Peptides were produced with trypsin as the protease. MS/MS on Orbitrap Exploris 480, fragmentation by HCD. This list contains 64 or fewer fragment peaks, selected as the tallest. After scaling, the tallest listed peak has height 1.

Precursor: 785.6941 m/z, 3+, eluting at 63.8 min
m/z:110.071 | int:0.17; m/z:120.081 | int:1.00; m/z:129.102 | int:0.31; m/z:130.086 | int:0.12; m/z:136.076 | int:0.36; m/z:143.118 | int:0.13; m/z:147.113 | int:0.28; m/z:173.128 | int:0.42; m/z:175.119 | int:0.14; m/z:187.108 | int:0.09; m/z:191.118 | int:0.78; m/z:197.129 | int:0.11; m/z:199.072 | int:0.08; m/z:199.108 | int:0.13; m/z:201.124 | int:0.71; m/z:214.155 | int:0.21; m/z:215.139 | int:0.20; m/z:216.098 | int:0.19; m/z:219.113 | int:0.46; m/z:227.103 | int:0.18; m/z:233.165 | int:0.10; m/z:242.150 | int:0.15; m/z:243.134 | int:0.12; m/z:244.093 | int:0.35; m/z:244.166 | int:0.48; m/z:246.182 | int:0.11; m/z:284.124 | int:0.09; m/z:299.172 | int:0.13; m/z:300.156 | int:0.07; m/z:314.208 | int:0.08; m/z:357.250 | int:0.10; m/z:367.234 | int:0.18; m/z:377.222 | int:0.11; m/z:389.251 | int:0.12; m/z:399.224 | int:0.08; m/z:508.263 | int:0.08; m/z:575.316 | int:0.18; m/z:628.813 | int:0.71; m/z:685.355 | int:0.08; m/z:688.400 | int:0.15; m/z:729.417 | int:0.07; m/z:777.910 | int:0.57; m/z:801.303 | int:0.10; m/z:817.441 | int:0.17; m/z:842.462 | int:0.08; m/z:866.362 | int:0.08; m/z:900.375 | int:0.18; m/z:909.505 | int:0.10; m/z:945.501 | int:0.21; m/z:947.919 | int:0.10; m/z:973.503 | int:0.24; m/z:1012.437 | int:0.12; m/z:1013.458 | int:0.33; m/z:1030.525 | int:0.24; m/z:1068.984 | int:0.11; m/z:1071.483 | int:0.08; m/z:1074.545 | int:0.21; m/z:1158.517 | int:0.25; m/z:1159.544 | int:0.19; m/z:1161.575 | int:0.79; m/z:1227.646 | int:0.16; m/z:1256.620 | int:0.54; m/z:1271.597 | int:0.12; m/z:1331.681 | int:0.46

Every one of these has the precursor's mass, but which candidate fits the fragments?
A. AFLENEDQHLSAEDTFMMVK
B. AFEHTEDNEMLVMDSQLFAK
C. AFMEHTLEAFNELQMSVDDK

A, sequence AFLENEDQHLSAEDTFMMVK.

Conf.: secure
Annotated peaks:
110.071: immonium H
120.081: immonium F
129.102: y1-H2O
130.086: y1-NH3
147.113: y1
191.118: a2
219.113: b2
246.182: y2
377.222: y3
508.263: y4
947.919: y16(2+)
1012.437: y17(2+)
1068.984: y18(2+)
1071.483: y9
1158.517: y10
1271.597: y11